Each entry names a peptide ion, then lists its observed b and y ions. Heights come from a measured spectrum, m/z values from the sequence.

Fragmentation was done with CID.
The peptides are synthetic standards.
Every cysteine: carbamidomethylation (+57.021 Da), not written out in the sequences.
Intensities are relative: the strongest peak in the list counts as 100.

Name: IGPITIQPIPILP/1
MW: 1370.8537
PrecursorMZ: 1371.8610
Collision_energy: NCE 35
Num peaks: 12
595.381 2 b6
649.428 6 y6
723.440 10 b7
777.487 8 y7
820.493 7 b8
890.571 2 y8
933.577 40 b9
1030.630 5 b10
1143.714 28 b11
1201.755 13 y11
1256.798 100 b12
1258.777 6 y12

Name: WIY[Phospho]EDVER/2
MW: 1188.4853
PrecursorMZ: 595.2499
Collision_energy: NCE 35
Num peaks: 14
175.119 3 y1
300.171 8 b2
304.162 9 y2
403.230 11 y3
502.210 4 y7(2+)
518.257 6 y4
543.200 7 b3
647.299 9 y5
672.243 2 b4
787.270 6 b5
886.338 1 b6
890.329 100 y6
1003.413 10 y7
1015.381 2 b7

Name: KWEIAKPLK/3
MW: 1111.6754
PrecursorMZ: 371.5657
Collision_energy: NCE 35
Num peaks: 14
130.602 6 y2(2+)
147.113 6 y1
278.694 4 y5(2+)
335.237 14 y6(2+)
357.250 20 y3
427.250 8 b7(2+)
444.224 4 b3
483.792 24 b8(2+)
485.345 8 y4
492.797 100 y8(2+)
556.382 4 y5
557.308 6 b4
628.345 6 b5
669.466 4 y6

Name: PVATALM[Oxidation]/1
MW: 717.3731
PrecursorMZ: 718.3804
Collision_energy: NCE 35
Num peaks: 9
268.166 10 b3
279.137 9 y2
350.174 4 y3
369.213 12 b4
440.250 36 b5
451.222 21 y4
522.259 14 y5
553.334 100 b6
621.328 2 y6

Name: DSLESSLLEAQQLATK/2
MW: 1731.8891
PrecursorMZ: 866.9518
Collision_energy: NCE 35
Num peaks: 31
248.160 5 y2
316.150 1 b3
319.198 28 y3
432.282 22 y4
445.193 7 b4
532.225 5 b5
557.827 1 y10(2+)
560.340 32 y5
601.343 7 y11(2+)
619.257 5 b6
644.859 2 y12(2+)
688.399 46 y6
709.380 7 y13(2+)
732.341 25 b7
759.436 70 y7
765.922 7 y14(2+)
809.438 11 y15(2+)
845.425 68 b8
888.479 100 y8
974.468 36 b9
1001.563 89 y9
1045.505 35 b10
1114.647 19 y10
1173.563 21 b11
1201.679 16 y11
1288.711 22 y12
1301.622 23 b12
1414.706 45 b13
1417.753 5 y13
1485.743 33 b14
1586.791 13 b15

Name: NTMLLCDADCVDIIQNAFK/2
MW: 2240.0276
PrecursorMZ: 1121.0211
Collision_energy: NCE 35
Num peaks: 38
347.138 7 b3
365.218 5 y3
460.222 11 b4
479.261 20 y4
524.295 5 y9(2+)
573.307 23 b5
604.311 5 y10(2+)
607.320 50 y5
661.824 7 y11(2+)
697.343 5 y12(2+)
720.404 77 y6
733.337 14 b6
754.856 2 y13(2+)
833.488 68 y7
834.871 18 y14(2+)
848.364 20 b7
891.413 14 y15(2+)
919.401 23 b8
947.956 14 y16(2+)
948.515 100 y8
1013.476 36 y17(2+)
1034.428 41 b9
1047.583 52 y9
1064.000 18 y18(2+)
1194.459 18 b10
1207.614 41 y10
1293.527 23 b11
1322.641 41 y11
1393.678 34 y12
1408.554 20 b12
1508.705 55 y13
1521.638 36 b13
1634.722 18 b14
1668.736 55 y14
1762.781 11 b15
1781.820 30 y15
1894.904 11 y16
1947.861 11 b17